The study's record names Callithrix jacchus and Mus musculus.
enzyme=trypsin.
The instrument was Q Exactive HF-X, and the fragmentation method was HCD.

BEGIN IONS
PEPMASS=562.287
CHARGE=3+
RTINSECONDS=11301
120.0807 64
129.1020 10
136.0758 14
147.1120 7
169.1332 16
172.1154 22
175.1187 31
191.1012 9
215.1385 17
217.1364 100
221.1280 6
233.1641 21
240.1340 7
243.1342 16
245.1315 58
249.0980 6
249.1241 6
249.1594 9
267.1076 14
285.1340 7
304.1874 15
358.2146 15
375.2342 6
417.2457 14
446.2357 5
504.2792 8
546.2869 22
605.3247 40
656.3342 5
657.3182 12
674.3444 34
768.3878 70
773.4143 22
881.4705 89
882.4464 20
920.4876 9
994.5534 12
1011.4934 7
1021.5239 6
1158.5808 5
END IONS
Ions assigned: 175.1187: y1 +R, 417.2457: y3 +LE, 546.2869: y4 +E, 674.3444: y5 +Q, 773.4143: y6 +V, 920.4876: y7 +F, 1021.5239: y8 +T, 1158.5808: y9 +H, 1011.4934: b8, 656.3342: y5-H2O, 657.3182: y5-NH3, 233.1641: a2, 120.0807: immonium F
Call: LFHEHTFVQELER - 99%
Elemental formula: C77H113N21O22
Calculated monoisotopic mass: 1683.8369 Da
Bond coverage: 8 of 12
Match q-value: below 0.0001
Protein: Unconventional myosin-XVIIIa (MYO18A, A0A8I3VVV6)
Position in protein: 825-837
Taxon: Callithrix jacchus